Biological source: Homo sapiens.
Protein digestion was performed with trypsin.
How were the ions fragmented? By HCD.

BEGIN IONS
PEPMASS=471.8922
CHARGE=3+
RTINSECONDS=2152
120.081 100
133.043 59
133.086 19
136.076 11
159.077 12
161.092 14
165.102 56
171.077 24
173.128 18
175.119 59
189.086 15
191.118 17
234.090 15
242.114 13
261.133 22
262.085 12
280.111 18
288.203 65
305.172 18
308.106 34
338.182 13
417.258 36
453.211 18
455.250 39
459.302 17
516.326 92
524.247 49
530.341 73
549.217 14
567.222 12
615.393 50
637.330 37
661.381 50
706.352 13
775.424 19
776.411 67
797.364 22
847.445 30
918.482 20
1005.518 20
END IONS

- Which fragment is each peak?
  y1 (175.12); y2 (288.20); y3 (530.34); y4 (661.38); y5 (776.41); y6 (847.45); y7 (918.48); y8 (1005.52); b2 (308.11); b5 (567.22); b5-H2O (549.22); a2 (280.11); int. SA (159.08); int. TS-CO (161.09); int. TS-H2O (171.08); int. TS (189.09); int. C[Carbamidomethyl]T-CO (234.09); int. C[Carbamidomethyl]T (262.09); immonium F (120.08); immonium C(cam) (133.04)

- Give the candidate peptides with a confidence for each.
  {"FC[Carbamidomethyl]TSAADMK[GG]IR": "confident, 99%"}